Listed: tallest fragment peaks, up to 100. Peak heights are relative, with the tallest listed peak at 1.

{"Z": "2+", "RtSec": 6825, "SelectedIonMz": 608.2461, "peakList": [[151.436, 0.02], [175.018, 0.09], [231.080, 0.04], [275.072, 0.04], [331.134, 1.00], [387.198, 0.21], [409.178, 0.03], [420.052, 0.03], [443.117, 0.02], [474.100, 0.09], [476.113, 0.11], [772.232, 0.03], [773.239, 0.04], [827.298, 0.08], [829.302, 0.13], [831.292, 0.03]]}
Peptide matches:
  HM[Oxidation]EDYHPDR - 60%
  something unlisted - 40%
Annotated peaks: y3 (387.198), b6 (829.302)

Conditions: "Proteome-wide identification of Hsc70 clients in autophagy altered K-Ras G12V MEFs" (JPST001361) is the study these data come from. Source species: Mus musculus. Enzymatic digestion was performed using trypsin. Spectrometer: Q Exactive.